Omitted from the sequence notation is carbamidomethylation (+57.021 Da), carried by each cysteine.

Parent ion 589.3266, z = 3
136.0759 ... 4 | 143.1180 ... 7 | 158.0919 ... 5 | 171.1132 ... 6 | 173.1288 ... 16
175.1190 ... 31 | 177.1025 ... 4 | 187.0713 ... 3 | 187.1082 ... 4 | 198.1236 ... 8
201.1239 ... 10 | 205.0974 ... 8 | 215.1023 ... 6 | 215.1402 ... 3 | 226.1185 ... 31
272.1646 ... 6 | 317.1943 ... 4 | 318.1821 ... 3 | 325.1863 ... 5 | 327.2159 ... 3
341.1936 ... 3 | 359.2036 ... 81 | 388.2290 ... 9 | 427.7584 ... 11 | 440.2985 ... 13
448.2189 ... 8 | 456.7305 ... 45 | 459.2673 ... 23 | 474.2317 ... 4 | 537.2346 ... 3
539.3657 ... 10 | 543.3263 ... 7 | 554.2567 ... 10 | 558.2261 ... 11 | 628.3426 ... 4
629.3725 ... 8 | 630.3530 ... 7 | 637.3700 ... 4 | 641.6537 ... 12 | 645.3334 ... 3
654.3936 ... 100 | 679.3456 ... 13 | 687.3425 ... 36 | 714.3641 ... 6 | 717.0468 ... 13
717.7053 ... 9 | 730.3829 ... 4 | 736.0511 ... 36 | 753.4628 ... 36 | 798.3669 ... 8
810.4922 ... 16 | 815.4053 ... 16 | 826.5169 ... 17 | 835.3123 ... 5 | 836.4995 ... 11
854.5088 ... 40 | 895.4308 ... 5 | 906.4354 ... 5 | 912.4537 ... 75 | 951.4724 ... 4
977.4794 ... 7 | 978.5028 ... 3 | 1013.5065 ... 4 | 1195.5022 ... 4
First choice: RAVIVDVTPQVNDPSR
Probability correct: 0.90
PTMs: none; Elemental formula: C75H128N24O25; Calculated monoisotopic mass: 1764.9482 Da; Mass error: +5.5 ppm; Bond coverage: 11 of 15; Protein: Hydrolase (FRAAL3995, Q0RIN1); Precursor neutral mass: 1764.958 Da
Fragment annotation: y1 175.1190, y3 359.2036, y4 474.2317, y6 687.3425, y7 815.4053, y8 912.4537, y8^2 456.7305, y9 1013.5065, b3 327.2159, b4 440.2985, b5 539.3657, b6 654.3936, b7 753.4628, b8 854.5088, b8^2 427.7584, y1-NH3 158.0919, y3-H2O 341.1936, y7-NH3 798.3669, y8-NH3 895.4308, y8-NH3^2 448.2189, b6-NH3 637.3700, b8-H2O 836.4995, a8 826.5169, int AV-CO 143.1180, int AV 171.1132, int VT-CO 173.1288, int VD-CO 187.1082, int PQ-CO 198.1236, int VT 201.1239, int VD 215.1023, int PQ 226.1185, int PQV 325.1863, int PQVND 554.2567

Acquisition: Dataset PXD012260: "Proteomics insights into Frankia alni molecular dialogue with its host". The sample was obtained from Frankia alni ACN14a. Sample conditions: strain: ACN14a. Enzymatic digestion was performed using trypsin. Instrument = Q Exactive.